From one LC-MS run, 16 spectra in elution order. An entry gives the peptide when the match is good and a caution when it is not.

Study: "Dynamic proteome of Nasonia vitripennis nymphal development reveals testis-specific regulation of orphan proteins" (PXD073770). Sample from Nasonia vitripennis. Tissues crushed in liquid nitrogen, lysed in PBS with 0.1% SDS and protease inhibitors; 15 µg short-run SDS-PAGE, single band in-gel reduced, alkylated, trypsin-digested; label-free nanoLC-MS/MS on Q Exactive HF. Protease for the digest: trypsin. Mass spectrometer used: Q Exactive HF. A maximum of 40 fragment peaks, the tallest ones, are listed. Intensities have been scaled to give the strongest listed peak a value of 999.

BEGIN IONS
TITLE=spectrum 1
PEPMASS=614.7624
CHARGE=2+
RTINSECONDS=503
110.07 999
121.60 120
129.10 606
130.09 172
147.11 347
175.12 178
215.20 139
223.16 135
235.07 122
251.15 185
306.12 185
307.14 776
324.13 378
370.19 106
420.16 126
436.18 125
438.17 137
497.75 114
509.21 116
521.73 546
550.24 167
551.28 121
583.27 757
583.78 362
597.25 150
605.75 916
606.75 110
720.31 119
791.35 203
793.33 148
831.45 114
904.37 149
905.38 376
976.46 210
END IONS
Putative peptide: EGHNAHFEC[+57.0215]K (99%)
PTMs: carbamidomethylation on C9
Chemical formula: C51H73N17O17S
Order not shown by the fragments: H6-F7
Ion assignments:
- imm H, 110.07
- prec-H2O^2, 605.75
- y2, 307.14
- y1-H2O, 129.10
- y8^2, 521.73
- b3, 324.13
- y7, 905.38
- y1, 147.11
- y6, 791.35
- b3-H2O, 306.12
- y1-NH3, 130.09
- y9^2, 550.24
- b8-H2O, 904.37
- b7, 793.33
- b4, 438.17
- b4-H2O, 420.16
- y3, 436.18
- y5, 720.31
- b5, 509.21

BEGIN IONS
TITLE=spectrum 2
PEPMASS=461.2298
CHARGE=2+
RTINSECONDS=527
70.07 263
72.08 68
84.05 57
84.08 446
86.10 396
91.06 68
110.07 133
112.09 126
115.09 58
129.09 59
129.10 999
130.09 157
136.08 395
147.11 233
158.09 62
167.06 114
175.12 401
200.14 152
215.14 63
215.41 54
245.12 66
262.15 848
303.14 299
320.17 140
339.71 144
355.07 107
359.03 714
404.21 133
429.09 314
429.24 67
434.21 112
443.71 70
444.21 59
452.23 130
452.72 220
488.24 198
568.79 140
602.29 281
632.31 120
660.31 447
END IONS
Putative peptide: YRNPESR (98%)
PTMs: none
Chemical formula: C38H60N14O13
Order not shown by the fragments: Y1-R2, P4-E5
Ion assignments:
- y2, 262.15
- b5, 660.31
- y1, 175.12
- imm Y, 136.08
- b2-NH3, 303.14
- y5, 602.29
- imm P, 70.07
- prec-NH3^2, 452.72
- y4, 488.24
- b2, 320.17
- prec-H2O^2, 452.23
- imm R-NH3, 112.09
- a5, 632.31
- b3, 434.21
- y2-NH3, 245.12
- y1-NH3, 158.09
- imm E-H2O, 84.05

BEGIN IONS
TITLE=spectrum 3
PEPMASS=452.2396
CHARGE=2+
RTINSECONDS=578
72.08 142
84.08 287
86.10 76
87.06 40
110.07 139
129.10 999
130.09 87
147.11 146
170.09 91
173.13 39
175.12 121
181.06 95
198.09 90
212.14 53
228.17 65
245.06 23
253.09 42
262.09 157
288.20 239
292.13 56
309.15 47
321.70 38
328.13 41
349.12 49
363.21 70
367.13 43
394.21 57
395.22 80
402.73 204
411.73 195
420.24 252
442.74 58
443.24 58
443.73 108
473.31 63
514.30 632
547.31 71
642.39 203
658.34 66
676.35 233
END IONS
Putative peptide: NM[+15.9949]KPEIR (99%)
PTMs: oxidation on M2
Chemical formula: C37H66N12O12S
Species: Nasonia vitripennis
Order not shown by the fragments: P4-E5
Ion assignments:
- y4, 514.30
- imm K-NH3, 84.08
- prec-CH4SO^2, 420.24
- y2, 288.20
- y5, 642.39
- b2, 262.09
- y1, 175.12
- prec-NH3^2, 443.73
- b2-CH4SO, 198.09
- y6^2, 395.22
- imm L/I, 86.10
- a1, 87.06
- y5^2, 321.70
- b2-NH3, 245.06

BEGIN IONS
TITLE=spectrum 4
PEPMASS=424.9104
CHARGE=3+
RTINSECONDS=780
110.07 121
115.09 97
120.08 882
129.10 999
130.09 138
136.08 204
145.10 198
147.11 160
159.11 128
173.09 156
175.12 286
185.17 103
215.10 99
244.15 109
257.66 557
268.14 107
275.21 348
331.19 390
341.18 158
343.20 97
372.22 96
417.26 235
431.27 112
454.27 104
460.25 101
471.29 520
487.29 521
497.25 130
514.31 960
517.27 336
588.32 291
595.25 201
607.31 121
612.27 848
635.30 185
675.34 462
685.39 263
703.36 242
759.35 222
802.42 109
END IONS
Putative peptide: KSVGVVDTPDKK (99%)
PTMs: none
Chemical formula: C55H97N15O19
Species: Nasonia vitripennis
Order not shown by the fragments: K1-G4, P9-D10
Ion assignments:
- y1-H2O, 129.10
- y4, 487.29
- b5, 471.29
- y2, 275.21
- b7, 685.39
- y6, 703.36
- y1, 147.11
- internal-PDK, 341.18
- y1-NH3, 130.09
- y7, 802.42
- y4^2, 244.15
- b5-NH3, 454.27
- b7^2, 343.20
- b4, 372.22

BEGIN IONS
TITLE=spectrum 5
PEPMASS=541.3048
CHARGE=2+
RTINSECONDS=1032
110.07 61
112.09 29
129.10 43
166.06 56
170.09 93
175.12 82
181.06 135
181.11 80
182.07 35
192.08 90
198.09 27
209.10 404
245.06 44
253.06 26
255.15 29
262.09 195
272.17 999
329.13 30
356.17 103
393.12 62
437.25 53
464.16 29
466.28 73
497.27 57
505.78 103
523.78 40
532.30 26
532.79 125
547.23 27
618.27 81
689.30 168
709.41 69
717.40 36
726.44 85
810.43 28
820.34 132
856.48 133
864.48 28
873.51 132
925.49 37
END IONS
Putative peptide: AHFGQIRPR (99%)
PTMs: none
Chemical formula: C48H76N18O11
Species: Nasonia vitripennis
Order not shown by the fragments: G4-R7
Ion assignments:
- y2, 272.17
- b2, 209.10
- y7-NH3, 856.48
- y7, 873.51
- prec-NH3^2, 532.79
- y8^2, 505.78
- b3, 356.17
- y6, 726.44
- y1, 175.12
- a2, 181.11
- y6-NH3, 709.41
- imm H, 110.07
- y8-NH3^2, 497.27
- y7^2, 437.25
- imm R-NH3, 112.09
- y2-NH3, 255.15
- b7, 810.43
- prec-H2O^2, 532.30
Likely also present: NM[+15.9949]MAAC[+57.0215]DPR, charge 2, m/z 541.21; its peaks: b2 262.09, b3 393.12, b4 464.16, y4 547.23, y5 618.27, y6 689.30, y7 820.34

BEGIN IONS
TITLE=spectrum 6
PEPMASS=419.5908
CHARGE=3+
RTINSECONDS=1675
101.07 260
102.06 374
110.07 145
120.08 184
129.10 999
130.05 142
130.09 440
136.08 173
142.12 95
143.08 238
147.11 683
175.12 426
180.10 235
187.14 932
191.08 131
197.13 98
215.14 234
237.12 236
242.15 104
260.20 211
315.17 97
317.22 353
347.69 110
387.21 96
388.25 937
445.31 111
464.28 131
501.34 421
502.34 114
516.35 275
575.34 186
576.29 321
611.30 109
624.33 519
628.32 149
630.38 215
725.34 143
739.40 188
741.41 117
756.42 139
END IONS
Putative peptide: KKLEQEIAGLK (99%)
PTMs: none
Chemical formula: C56H101N15O17
Order not shown by the fragments: L3-Q5
Ion assignments:
- b2^2, 129.10
- y4, 388.25
- y1, 147.11
- y1-NH3, 130.09
- y5, 501.34
- imm E, 102.06
- y3, 317.22
- imm Q, 101.07
- y6, 630.38
- y2, 260.20
- b6-NH3, 739.40
- b6, 756.42
- y7-NH3, 741.41
- internal-IAG, 242.15

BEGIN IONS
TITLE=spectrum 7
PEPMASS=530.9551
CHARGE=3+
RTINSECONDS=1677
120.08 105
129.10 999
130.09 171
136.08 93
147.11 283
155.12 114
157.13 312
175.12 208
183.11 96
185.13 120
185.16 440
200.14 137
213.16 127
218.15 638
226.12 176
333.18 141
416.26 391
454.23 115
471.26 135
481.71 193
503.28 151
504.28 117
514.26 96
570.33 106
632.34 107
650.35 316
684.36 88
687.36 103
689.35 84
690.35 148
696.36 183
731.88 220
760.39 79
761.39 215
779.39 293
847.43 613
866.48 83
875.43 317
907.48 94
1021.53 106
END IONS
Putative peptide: KAAAEVNKEFGLDAK (99%)
PTMs: none
Chemical formula: C70H115N19O23
Order not shown by the fragments: A3-E5, G11-L12
Ion assignments:
- y1-H2O, 129.10
- y2, 218.15
- y6, 650.35
- y7, 779.39
- y1, 147.11
- y14^2, 731.88
- y7-H2O, 761.39
- y13^2, 696.36
- y1-NH3, 130.09
- y5, 503.28
- y3, 333.18
- b2, 200.14
- b5, 471.26
- b5-NH3, 454.23
- y6-H2O, 632.34
- b6, 570.33
- y9, 1021.53
- imm F, 120.08
- b13^2, 687.36
- b2-NH3, 183.11
- y8, 907.48
- b7, 684.36

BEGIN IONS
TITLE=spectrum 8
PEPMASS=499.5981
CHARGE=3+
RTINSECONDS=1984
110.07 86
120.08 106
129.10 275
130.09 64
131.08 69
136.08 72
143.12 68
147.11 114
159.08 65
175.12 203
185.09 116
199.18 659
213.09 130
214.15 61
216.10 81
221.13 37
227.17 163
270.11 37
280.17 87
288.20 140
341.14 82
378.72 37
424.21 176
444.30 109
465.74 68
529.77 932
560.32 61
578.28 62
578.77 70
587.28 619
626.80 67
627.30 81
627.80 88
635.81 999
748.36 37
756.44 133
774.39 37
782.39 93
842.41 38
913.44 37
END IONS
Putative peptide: IIPDGAAANDDRLR (99%)
PTMs: none
Chemical formula: C62H105N21O22
Order not shown by the fragments: G5-A6, A7-D10
Ion assignments:
- y12^2, 635.81
- y10^2, 529.77
- a2, 199.18
- y11^2, 587.28
- y1, 175.12
- y12^3, 424.21
- b2, 227.17
- y2, 288.20
- internal-PD, 213.09
- internal-PD-CO, 185.09
- y3, 444.30
- y12-NH3^2 isotope, 627.80
- y4^2, 280.17
- internal-PDGA, 341.14
- y12-NH3^2, 627.30
- y11-NH3^2, 578.77
- y8^2, 465.74
- y12-H2O^2, 626.80
- y11-H2O^2, 578.28
- y7-NH3, 842.41
- internal-PDG, 270.11
- y8-NH3, 913.44

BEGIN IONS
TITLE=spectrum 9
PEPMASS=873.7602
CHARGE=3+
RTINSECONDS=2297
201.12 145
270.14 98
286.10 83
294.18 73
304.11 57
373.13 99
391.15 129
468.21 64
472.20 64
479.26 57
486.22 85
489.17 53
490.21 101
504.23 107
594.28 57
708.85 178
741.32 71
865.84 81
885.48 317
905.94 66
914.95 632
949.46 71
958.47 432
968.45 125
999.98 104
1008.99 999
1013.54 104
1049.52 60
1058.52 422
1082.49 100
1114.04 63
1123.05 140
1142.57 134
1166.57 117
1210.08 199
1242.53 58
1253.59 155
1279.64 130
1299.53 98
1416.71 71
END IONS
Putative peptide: ISSSEVTSPSLDHHEQPQVEASVR (99%)
PTMs: none
Chemical formula: C109H175N33O42
Order not shown by the fragments: P9-D12, P17-R24
Ion assignments:
- y18^2, 1008.99
- y16^2, 914.95
- y17^2, 958.47
- y19^2, 1058.52
- y8, 885.48
- y22^2, 1210.08
- y12^2, 708.85
- y23^2, 1253.59
- b2, 201.12
- y20^2, 1123.05
- y10, 1142.57
- y11, 1279.64
- internal-SSSE, 391.15
- y21^2, 1166.57
- b5, 504.23
- y18-H2O^2, 999.98
- y9, 1013.54
- b3-H2O, 270.14
- b5-H2O, 486.22
- internal-SSE-H2O, 286.10
- y17-H2O^2, 949.46
- y16-H2O^2, 905.94
- y20-H2O^2, 1114.04
- y19-H2O^2, 1049.52
- internal-SSE, 304.11

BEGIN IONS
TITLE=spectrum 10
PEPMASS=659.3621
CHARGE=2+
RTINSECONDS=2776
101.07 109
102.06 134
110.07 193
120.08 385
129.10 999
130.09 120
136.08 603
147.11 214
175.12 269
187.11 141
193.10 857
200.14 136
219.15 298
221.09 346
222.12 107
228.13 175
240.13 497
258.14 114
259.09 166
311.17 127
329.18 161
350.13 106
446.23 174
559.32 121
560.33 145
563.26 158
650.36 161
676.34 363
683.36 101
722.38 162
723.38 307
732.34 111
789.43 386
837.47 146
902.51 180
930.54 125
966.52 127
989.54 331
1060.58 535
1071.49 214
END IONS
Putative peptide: EKASLILEQMR (99%)
PTMs: none
Chemical formula: C56H100N16O18S
Species: Nasonia vitripennis
Order not shown by the fragments: E1-K2, E8-M10
Ion assignments:
- y9, 1060.58
- b2-H2O, 240.13
- y6, 789.43
- y5, 676.34
- y8, 989.54
- y1, 175.12
- y7, 902.51
- b3, 329.18
- prec-H2O^2, 650.36
- y4, 563.26
- a1, 102.06
- b3-H2O, 311.17
- b2, 258.14
- imm Q, 101.07

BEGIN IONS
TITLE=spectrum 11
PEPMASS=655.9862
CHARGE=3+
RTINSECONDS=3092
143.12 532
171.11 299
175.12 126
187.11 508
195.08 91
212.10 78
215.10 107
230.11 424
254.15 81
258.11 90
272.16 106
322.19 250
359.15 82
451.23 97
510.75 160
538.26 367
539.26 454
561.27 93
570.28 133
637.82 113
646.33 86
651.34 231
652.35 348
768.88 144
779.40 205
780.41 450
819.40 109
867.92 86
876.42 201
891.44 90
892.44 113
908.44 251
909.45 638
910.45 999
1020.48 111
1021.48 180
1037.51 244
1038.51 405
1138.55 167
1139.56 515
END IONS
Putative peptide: DVNTSSIEKDLDKMNEK (60%)
Ion assignments:
- a2, 187.11
- y15^2, 876.42
- y13^2, 768.88
- y14^2, 819.40
- b2, 215.10
- y15-NH3^2, 867.92

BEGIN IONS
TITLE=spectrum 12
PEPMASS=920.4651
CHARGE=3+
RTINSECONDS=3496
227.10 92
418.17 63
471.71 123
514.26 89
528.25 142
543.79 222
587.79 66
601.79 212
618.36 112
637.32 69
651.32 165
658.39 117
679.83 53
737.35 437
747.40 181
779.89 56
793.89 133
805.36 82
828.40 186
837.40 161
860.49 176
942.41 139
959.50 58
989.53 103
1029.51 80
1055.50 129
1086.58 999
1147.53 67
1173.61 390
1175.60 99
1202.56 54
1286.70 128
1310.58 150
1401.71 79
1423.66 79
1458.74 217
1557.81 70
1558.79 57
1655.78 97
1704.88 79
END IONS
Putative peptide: LDTSNHHHIFVGDLSPEIETQTLR (99%)
PTMs: none
Chemical formula: C120H187N35O40
Species: Nasonia vitripennis
Order not shown by the fragments: L1-H7, E17-I18, T20-R24
Ion assignments:
- y9, 1086.58
- b13^2, 737.35
- y10, 1173.61
- y9^2, 543.79
- y13, 1458.74
- b10^2, 601.79
- b15-H2O^2, 828.40
- y6, 747.40
- b11^2, 651.32
- b15^2, 837.40
- b9^2, 528.25
- b8, 942.41
- b14^2, 793.89
- b9, 1055.50
- y11, 1286.70
- b8^2, 471.71
- y5, 618.36
- y8, 989.53
- b15-H2O, 1655.78
- internal-PE, 227.10
- b7, 805.36
- y12, 1401.71
- y15, 1704.88
- y14, 1557.81
- b10, 1202.56
- b12^2, 679.83

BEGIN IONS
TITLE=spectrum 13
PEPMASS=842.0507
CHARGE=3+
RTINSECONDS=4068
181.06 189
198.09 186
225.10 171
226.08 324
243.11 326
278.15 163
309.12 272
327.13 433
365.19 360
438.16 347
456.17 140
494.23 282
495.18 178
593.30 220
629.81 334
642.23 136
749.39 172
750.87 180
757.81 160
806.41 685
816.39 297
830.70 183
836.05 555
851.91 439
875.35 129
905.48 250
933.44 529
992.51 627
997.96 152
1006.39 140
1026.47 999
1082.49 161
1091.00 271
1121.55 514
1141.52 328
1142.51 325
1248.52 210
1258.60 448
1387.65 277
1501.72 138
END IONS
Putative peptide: QNTEGEYAMLEHESVGGVVESMK (99%)
PTMs: none
Chemical formula: C105H166N28O40S2
Species: Nasonia vitripennis
Order not shown by the fragments: Q1-N2, G17-V18, M22-K23
Ion assignments:
- y19^2, 1026.47
- y8, 806.41
- y10, 992.51
- prec-H2O^3, 836.05
- y17^2, 933.44
- y11, 1121.55
- y12, 1258.60
- y16^2, 851.91
- b3-NH3, 327.13
- y3, 365.19
- y12^2, 629.81
- y21^2, 1141.52
- b2, 243.11
- b2-NH3, 226.08
- y15^2, 816.39
- y4, 494.23
- y13, 1387.65
- y20^2, 1091.00
- y9, 905.48
- y5, 593.30
- b11-H2O, 1248.52
- y14^2, 750.87
- y7, 749.39
- b2-H2O, 225.10
- y2, 278.15
- y20-NH3^2, 1082.49
- b13-H2O^2, 757.81
- y18^2, 997.96
- b4-NH3, 456.17
- b9-H2O, 1006.39
- b6-NH3, 642.23
- b8-H2O, 875.35

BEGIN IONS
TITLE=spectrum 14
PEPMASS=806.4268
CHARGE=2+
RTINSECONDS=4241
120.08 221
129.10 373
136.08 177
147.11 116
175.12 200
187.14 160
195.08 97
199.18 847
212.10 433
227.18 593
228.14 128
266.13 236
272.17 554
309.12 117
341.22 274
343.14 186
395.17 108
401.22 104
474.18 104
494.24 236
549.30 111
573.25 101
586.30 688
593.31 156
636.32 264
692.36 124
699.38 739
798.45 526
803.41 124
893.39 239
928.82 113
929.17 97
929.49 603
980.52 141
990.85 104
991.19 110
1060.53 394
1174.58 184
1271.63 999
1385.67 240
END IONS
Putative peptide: LINPNMMVLGQEPR (90%)
PTMs: none
Chemical formula: C69H118N20O20S2
Species: Nasonia vitripennis
Order not shown by the fragments: G10-Q11
Ion assignments:
- y11, 1271.63
- a2, 199.18
- y6, 699.38
- y5, 586.30
- y8, 929.49
- b2, 227.18
- y2, 272.17
- y7, 798.45
- internal-NP, 212.10
- y9, 1060.53
- b3, 341.22
- y11^2, 636.32
- y12, 1385.67
- y1, 175.12
- internal-PNM, 343.14
- y10, 1174.58
- internal-IN, 228.14
- internal-PNMM, 474.18
- y3, 401.22
- internal-PNMMV, 573.25

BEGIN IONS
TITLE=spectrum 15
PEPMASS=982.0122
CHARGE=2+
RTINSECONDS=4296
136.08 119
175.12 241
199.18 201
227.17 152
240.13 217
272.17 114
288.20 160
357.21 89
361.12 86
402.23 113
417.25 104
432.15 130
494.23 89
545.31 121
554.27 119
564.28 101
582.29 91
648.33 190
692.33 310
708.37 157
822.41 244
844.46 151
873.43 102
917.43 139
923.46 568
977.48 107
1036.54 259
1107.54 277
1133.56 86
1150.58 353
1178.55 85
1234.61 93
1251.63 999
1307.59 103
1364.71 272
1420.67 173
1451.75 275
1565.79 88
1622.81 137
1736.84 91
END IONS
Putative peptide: LLNGNSITNLTNYQEIR (99%)
PTMs: none
Chemical formula: C84H139N25O29
Species: Nasonia vitripennis
Order not shown by the fragments: Y13-Q14
Ion assignments:
- y10, 1251.63
- y7, 923.46
- y9, 1150.58
- y12, 1451.75
- y11, 1364.71
- y8, 1036.54
- y6, 822.41
- y1, 175.12
- a2, 199.18
- y2, 288.20
- y5, 708.37
- b2, 227.17
- y14, 1622.81
- imm Y, 136.08
- y3, 417.25
- y10-NH3, 1234.61
- b6-NH3, 582.29
- y15, 1736.84
- y13, 1565.79
- y9-NH3, 1133.56
Likely also present: C[+57.0215]AEAILENSGLDPEQYR, charge 2, m/z 982.95; its peaks: b3 361.12, b4 432.15, y5 692.33, y10 1178.55, y11 1307.59, y12 1420.67

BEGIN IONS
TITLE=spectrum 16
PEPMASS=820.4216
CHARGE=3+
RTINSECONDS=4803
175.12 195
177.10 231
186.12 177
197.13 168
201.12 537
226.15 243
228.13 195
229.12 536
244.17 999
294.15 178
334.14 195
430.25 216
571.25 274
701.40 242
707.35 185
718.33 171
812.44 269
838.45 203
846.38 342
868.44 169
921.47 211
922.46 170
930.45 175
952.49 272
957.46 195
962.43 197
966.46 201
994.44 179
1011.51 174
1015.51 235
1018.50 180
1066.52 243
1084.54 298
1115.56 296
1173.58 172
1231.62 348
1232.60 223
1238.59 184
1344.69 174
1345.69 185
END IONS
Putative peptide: DLVQNHLTYFIYNHTAVWPK (99%)
PTMs: none
Chemical formula: C117H167N29O30
Species: Nasonia vitripennis
Order not shown by the fragments: D1-L2, Q4-H6, L7-T8, A16-V17, P19-K20
Ion assignments:
- y2, 244.17
- a2, 201.12
- b2, 229.12
- b10, 1231.62
- b9, 1084.54
- y9, 1115.56
- y8, 952.49
- y2-H2O, 226.15
- y17^2, 1066.52
- y6, 701.40
- b17^2, 1015.51
- y3, 430.25
- b8, 921.47
- y7, 838.45
- internal-VQ, 228.13
- b16-NH3^2, 957.46
- b6, 707.35
- b11 isotope, 1345.69
- b15^2, 930.45
- b11, 1344.69
- y14-NH3^2, 868.44